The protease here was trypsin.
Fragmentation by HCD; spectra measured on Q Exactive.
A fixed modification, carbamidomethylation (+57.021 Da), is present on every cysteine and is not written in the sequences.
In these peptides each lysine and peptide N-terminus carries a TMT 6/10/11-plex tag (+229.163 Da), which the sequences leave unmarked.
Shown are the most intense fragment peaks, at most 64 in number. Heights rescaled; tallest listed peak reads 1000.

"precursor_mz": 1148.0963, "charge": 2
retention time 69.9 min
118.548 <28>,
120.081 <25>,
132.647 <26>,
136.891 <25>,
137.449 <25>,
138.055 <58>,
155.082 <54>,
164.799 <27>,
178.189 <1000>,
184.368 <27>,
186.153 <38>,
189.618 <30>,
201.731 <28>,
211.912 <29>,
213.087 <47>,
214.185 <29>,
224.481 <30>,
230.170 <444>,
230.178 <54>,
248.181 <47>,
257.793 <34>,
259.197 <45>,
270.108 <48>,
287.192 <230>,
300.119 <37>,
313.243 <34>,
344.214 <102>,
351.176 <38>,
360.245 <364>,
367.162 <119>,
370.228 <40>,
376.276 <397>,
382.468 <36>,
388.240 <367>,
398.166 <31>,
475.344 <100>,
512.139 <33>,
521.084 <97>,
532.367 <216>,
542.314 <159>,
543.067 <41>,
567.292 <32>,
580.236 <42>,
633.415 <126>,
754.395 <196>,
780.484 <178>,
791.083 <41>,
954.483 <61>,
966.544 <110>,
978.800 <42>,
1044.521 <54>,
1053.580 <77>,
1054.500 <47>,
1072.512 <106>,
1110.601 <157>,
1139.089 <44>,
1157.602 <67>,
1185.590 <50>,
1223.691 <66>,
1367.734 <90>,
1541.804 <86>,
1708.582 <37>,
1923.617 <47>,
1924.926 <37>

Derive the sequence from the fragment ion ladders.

The precursor m/z of 1148.0963 at charge 2+ translates to a neutral mass of 2294.178 Da.

In the y series, reading runs from the C-terminus and begins at water plus a proton (19.018):
y1 376.276: +357.258 = K(+229.16)
y2 475.344: +99.068 = V
y3 532.367: +57.023 = G
y4 633.415: +101.048 = T
y5 780.484: +147.069 = F
y(n) 966.544: +186.060 = a gap (could be W, or A + D, or E + G, in either order)
y(n) 1053.580: +87.036 = S
y(n) 1110.601: +57.021 = G
y(n) 1223.691: +113.090 = L/I
y(n) 1367.734: +144.043 = a gap (could be G + S, in either order)
y(n) 1541.804: +174.070 = perhaps S + S
Gap between the last y ion and the whole peptide (MH+): 753.38 = a stretch of undetermined residues

In the b series, reading runs from the N-terminus and begins at a proton (1.007):
b1 287.192: +286.185 = G with the terminal +229.16
b2 388.240: +101.048 = T
b4 542.314: +154.074 = a gap (could be G + P, in either order)
b6 754.395: +212.081 = a gap (could be D + P, in either order)
b(n) 1072.512: +318.117 = a stretch of undetermined residues
b(n) 1185.590: +113.078 = L/I

That gives GT{154.074}{212.081}{174.070}{144.043}LGS{186.060}FTGVK; these steps do not settle the rest. L stands for leucine or isoleucine, which have the same mass.

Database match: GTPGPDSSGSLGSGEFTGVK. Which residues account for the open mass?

154.074 = PG (calculated 154.074)
212.081 = PD (calculated 212.080)
174.070 = SS (calculated 174.064)
144.043 = GS (calculated 144.053)
186.060 = GE (calculated 186.064)
Its calculated mass is 2294.180 Da, and the precursor gives 2294.178.

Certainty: high, 99%
Identified fragments: {"120.08": "Imm-F", "155.08": "PG internal", "213.09": "PD internal", "230.17": "cleaved tag", "259.20": "a1", "270.11": "GPD internal", "287.19": "b1", "300.12": "PDS internal", "360.25": "a2", "367.16": "PGPD internal", "370.23": "b2-H2O", "376.28": "y1", "388.24": "b2", "475.34": "y2", "532.37": "y3", "542.31": "b4", "633.42": "y4", "754.40": "b6", "780.48": "y5", "954.48": "y18(2+)", "966.54": "y7", "1044.52": "a10", "1053.58": "y8", "1054.50": "b10-H2O", "1072.51": "b10", "1110.60": "y9", "1139.09": "p-H2O(2+)", "1157.60": "a11", "1185.59": "b11", "1223.69": "y10", "1367.73": "y12", "1541.80": "y14"}